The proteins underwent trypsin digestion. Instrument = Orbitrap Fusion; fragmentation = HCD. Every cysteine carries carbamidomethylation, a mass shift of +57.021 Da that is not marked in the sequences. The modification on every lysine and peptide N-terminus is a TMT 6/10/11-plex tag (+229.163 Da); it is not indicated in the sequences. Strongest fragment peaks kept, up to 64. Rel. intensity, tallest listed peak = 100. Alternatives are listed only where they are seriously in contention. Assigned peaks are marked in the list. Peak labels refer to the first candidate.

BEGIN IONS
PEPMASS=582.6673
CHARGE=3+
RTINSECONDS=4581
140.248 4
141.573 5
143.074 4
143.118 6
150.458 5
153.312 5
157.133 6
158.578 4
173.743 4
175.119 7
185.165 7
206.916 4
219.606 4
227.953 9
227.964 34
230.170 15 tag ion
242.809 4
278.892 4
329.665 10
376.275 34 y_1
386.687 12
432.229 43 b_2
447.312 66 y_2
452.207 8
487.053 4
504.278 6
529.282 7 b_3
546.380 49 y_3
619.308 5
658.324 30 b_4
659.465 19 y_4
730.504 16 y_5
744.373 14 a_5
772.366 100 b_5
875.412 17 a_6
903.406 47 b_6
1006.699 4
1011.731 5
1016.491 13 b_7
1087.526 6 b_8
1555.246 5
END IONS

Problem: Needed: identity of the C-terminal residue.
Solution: Lysine (K).

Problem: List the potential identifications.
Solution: SDPENMLAIVAK
Match confidence: 99%

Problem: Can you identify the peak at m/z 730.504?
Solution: The identity of the m/z 730.504 peak is y_5: the last 5 residues (AIVAK), charge 1+.